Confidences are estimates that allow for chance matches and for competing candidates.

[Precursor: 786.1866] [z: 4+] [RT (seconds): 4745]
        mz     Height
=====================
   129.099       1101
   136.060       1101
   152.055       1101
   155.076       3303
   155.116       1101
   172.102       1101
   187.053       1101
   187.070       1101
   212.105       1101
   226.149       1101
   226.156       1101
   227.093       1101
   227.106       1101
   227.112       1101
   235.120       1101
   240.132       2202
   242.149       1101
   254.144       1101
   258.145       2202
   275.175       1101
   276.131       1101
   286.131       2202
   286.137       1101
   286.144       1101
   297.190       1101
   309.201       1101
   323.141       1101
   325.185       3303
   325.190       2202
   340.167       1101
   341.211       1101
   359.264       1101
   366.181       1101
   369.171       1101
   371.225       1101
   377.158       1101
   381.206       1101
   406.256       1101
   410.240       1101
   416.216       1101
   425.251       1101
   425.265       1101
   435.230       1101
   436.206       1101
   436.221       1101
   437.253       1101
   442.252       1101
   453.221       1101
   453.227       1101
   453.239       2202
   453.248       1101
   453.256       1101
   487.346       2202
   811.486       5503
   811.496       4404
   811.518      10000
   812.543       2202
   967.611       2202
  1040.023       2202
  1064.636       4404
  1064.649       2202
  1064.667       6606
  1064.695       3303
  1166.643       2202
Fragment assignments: {"y(3) +VIK": 359.264, "y(7)": 811.496, "y(7)++": 406.256, "y(9) +GV": 967.611, "y(10) +P": 1064.649, "b(2) +EG": 187.070, "b(3) +V": 286.137, "b(4)-H2O": 381.206, "a(3)": 258.145}
Candidate peptides: {"EGVLQAEKDFNLKEHPEIPGVPNLQVIK": 0.60, "another sequence or form": 0.40}

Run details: The biological source of the sample is Chlamydomonas reinhardtii. The protease here was trypsin. Spectra from TripleTOF 5600.